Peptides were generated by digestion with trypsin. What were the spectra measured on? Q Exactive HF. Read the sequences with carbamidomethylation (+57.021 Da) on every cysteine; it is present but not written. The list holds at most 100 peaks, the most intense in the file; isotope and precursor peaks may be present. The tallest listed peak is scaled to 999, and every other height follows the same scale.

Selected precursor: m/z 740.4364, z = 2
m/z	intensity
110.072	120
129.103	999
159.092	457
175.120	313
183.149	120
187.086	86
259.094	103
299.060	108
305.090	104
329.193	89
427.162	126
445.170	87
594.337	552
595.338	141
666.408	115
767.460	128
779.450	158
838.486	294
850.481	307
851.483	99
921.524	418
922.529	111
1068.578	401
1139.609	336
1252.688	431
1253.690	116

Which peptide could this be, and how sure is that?
KVLATEATALLHGR (confident, 99%)

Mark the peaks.
y12 = 1252.688, y10 = 1068.578, y11 = 1139.609, y1 = 175.120, y8 = 838.486, y7 = 767.460, imm. H = 110.072, y12 isotope = 1253.690, y6 = 666.408
Probable second peptide in the scan: EEWLAAGKPPAPGR, 2+, precursor 739.89. Ions: b2 = 259.094, y3 = 329.193, b3 = 445.170, y6 = 594.337, y8 = 779.450, y10 = 921.524